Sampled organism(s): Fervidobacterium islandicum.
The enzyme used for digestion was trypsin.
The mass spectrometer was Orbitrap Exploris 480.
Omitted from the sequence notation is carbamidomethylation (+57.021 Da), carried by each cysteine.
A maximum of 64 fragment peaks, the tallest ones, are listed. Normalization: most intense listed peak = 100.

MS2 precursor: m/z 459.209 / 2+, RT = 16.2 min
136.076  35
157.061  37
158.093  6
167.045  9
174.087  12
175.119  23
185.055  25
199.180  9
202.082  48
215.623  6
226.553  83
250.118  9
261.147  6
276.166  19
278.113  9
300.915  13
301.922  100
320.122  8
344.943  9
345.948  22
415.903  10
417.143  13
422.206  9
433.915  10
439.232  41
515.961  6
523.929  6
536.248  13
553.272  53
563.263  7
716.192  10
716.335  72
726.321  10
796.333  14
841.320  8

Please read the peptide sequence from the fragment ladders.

Precursor record: m/z 459.209 | charge 2+ | neutral mass 916.403 Da.

y series (read from the C-terminus; start 19.018, water plus a proton):
y1 175.119: +156.101 = R
y2 276.166: +101.047 = T
y3 439.232: +163.066 = Y
y4 553.272: +114.040 = N
y5 716.335: +163.063 = Y
The last y ion falls 201.08 short of MH+, which corresponds to a gap that could be N + S

Combined: (201.08 Da)YNYTR. These steps give only the mass of each gap.

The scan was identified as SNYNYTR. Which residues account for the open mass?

Gap 201.08 -> SN (201.075)
The whole peptide comes to 916.404 Da, against 916.403 measured.

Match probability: 0.99
Fragment ions: {"136.076": "immonium Y", "158.093": "y1-NH3", "174.087": "a2", "175.119": "y1", "185.055": "b2-NH3", "202.082": "b2", "250.118": "internal NY-CO", "276.166": "y2", "278.113": "internal NY", "422.206": "y3-NH3", "439.232": "y3", "536.248": "y4-NH3", "553.272": "y4", "716.335": "y5"}